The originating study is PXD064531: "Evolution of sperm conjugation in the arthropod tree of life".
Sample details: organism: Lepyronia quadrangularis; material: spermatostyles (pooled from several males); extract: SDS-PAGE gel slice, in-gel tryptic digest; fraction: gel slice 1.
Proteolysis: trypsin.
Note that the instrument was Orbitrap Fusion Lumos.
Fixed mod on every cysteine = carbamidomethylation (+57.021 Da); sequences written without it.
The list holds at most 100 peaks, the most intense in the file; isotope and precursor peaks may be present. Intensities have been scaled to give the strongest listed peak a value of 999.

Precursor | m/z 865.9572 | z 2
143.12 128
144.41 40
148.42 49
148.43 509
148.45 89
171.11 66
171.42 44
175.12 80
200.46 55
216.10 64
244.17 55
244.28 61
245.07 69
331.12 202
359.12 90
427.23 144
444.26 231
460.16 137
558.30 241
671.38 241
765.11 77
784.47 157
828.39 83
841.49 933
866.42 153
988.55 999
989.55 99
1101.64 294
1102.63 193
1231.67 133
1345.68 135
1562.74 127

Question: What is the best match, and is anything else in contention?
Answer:
  AVTNDELFGIINPATR - almost certain

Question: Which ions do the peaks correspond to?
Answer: y1+ 175.12 | y4+ 444.26 | y5+ 558.30 | y6+ 671.38 | y7+ 784.47 | y8+ 841.49 | y9+ 988.55 | y10+ 1101.64 | b2+ 171.11 | y4-NH3+ 427.23 | a2+ 143.12 | a3+ 244.17 | internal TN 216.10 | internal DE 245.07 | internal TND 331.12 | internal NDE 359.12 | internal TNDE 460.16 | y9+ M+1 989.55

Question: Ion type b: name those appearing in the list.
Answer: b2.